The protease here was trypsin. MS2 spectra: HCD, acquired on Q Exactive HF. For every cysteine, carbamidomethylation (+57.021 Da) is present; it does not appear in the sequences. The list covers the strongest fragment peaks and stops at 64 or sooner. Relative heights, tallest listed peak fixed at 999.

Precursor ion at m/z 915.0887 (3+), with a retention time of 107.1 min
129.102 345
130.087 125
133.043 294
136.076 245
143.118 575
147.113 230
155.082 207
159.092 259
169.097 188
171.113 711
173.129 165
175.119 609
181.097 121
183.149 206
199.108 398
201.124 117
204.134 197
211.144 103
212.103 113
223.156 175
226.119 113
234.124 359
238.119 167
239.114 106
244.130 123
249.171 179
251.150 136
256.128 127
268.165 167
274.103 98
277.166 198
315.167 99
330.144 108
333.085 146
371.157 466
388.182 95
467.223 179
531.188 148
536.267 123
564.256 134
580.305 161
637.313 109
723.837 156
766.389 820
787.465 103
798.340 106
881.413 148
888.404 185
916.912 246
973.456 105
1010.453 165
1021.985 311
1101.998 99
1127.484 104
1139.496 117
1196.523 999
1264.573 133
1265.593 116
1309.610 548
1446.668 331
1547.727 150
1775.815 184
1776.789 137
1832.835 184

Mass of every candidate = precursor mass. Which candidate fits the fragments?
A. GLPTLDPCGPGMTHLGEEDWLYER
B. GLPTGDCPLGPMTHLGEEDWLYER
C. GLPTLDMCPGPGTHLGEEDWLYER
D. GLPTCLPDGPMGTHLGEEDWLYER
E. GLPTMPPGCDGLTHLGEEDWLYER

B (GLPTGDCPLGPMTHLGEEDWLYER).

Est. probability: 99%
Peak labels:
immonium C(cam): 133.04
immonium Y: 136.08
a2: 143.12
internal GP: 155.08
immonium W: 159.09
b2: 171.11
y1: 175.12
internal PT-H2O: 181.10
internal LP-CO: 183.15
internal PT: 199.11
internal LP: 211.14
internal HL-CO: 223.16
internal PTG-H2O: 238.12
internal TH: 239.11
internal HL: 251.15
internal PTG: 256.13
b3: 268.17
internal TGD: 274.10
internal GDC: 333.09
internal PTGD: 371.16
y3: 467.22
internal PTGDC: 531.19
y4: 580.31
internal PMTHLG: 637.31
y11++: 723.84
y5: 766.39
b8: 798.34
y6: 881.41
y14++: 888.40
y15++: 916.91
y16++: 973.46
y7: 1010.45
y17++: 1021.99
y18++: 1102.00
y8: 1139.50
b12: 1196.52
y10: 1309.61
y11: 1446.67
b15: 1547.73
y14: 1775.82
y15: 1832.84